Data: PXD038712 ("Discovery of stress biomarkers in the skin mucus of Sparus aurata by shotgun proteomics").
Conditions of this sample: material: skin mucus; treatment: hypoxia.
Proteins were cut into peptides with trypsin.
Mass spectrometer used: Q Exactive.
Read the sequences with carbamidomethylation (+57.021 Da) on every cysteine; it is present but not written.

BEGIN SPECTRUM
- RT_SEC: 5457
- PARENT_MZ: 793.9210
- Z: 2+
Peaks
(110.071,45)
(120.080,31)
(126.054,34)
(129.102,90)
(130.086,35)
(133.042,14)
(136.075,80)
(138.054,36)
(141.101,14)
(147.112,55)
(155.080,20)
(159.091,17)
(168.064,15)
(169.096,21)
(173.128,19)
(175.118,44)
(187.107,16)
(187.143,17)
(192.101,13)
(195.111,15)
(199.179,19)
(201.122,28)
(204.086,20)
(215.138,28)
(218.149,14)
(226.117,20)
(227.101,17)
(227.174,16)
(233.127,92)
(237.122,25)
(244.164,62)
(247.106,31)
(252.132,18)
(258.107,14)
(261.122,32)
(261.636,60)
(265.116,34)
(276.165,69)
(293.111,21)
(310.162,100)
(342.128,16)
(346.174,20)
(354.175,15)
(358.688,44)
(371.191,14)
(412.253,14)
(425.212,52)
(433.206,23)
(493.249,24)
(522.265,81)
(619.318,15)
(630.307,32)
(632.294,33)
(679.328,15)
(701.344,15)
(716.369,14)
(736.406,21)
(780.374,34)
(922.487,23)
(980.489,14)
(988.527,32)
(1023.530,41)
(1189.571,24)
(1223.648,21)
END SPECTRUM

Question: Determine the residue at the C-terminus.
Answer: That is lysine (K).

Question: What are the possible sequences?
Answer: YTVSITWGGQHIPK [0.99]

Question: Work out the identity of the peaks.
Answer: imm(H) = 110.07, y1-18 = 129.10, y1-17 = 130.09, imm(Y) = 136.08, y1 = 147.11, imm(W) = 159.09, a2 = 237.12, y2 = 244.16, b2-18 = 247.11, b2 = 265.12, b3-18 = 346.17, b4-18 = 433.21, y7 = 736.41, y8 = 922.49, y9 = 1023.53, y11 = 1223.65

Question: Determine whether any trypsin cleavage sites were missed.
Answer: No missed sites.

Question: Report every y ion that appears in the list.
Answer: y1, y2, y7, y8, y9 and y11.

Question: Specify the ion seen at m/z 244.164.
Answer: The peak at m/z 244.164 belongs to y2, i.e. the last 2 residues (PK), charge 1+.